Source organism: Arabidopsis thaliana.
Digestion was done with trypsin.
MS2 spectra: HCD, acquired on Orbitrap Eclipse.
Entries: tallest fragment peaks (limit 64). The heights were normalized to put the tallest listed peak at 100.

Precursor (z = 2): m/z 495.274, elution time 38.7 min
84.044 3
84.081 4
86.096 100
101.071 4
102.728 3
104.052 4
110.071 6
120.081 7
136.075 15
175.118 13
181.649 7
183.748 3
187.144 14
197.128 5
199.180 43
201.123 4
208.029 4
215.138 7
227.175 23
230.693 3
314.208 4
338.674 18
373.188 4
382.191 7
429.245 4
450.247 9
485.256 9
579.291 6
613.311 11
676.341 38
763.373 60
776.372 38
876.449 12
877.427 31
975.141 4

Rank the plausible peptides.
ILSPEQFR, near certain

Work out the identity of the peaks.
175.118 -> y1 | 450.247 -> y3 | 579.291 -> y4 | 676.341 -> y5 | 338.674 -> y5(2+) | 763.373 -> y6 | 382.191 -> y6(2+) | 876.449 -> y7 | 227.175 -> b2 | 314.208 -> b3 | 373.188 -> y6-H2O(2+) | 199.180 -> a2 | 201.123 -> int(LS) | 84.044 -> imm E-H2O | 86.096 -> imm L/I | 101.071 -> imm Q | 120.081 -> imm F

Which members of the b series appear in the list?
b2 and b3.

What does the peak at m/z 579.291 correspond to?
m/z 579.291 corresponds to y4, i.e. the last 4 residues (EQFR), charge 1+.